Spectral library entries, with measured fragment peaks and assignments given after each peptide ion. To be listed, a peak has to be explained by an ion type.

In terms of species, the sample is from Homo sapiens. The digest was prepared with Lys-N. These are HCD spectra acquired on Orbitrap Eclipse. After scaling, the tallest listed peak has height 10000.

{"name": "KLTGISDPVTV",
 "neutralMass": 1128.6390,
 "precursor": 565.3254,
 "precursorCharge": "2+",
 "ions": [[201.123,1295,"y2-18"],[219.133,10000,"y2"],[242.186,552,"b2"],[298.175,969,"int(PVT)"],[397.244,562,"y4-18"],[406.728,1025,"b8(2+)"],[513.336,2031,"b5"],[556.813,511,"p-17(2+)"],[697.389,1405,"b7-18"],[715.396,8452,"b7"],[812.445,2666,"b8"],[883.524,1737,"a9"],[893.505,794,"b9-18"],[911.518,8340,"b9"],[994.555,986,"b10-18"],[1012.559,1012,"b10"]]}
Match probability: 0.99

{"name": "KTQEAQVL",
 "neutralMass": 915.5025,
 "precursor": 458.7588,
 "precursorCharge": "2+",
 "ions": [[132.102,9146,"y1"],[231.170,3003,"y2"],[487.251,1899,"b4"],[558.287,6606,"b5"],[668.334,3770,"b6-18"],[669.318,3015,"b6-17"],[686.340,10000,"b6"],[785.412,3738,"b7"]]}
Match probability: 0.99

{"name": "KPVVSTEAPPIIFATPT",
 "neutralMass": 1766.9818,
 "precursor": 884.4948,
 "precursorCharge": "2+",
 "ions": [[120.081,2634,"Imm-F"],[199.107,598,"y2-18"],[217.118,10000,"y2"],[308.194,1138,"b3-17"],[318.166,1619,"y3"],[320.161,878,"int(FAT)"],[371.193,760,"y4-18"],[455.257,871,"b9(2+)"],[503.781,2225,"b10(2+)"],[518.259,678,"y5-18"],[560.321,2167,"b11(2+)"],[616.866,1823,"b12(2+)"],[690.392,726,"b13(2+)"],[741.420,1547,"b7"],[812.449,6172,"b8"],[909.494,812,"b9"],[938.538,662,"y9-18"],[1119.628,5210,"b11"],[1232.717,3745,"b12"],[1379.775,942,"b13"],[1450.833,1172,"b14"],[1551.889,2306,"b15"]]}
Match probability: 0.99

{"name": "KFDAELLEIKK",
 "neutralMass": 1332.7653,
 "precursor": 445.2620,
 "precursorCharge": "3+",
 "ions": [[120.080,4586,"Imm-F"],[129.102,10000,"y1-18"],[147.112,1970,"y1"],[275.207,2692,"y2"],[388.292,1627,"y3"],[499.325,838,"y4-18"],[517.336,2479,"y4"],[574.249,952,"b5-17"],[591.277,2951,"b5"],[630.418,2705,"y5"],[704.358,1925,"b6"],[743.501,1188,"y6"]]}
Match probability: 0.99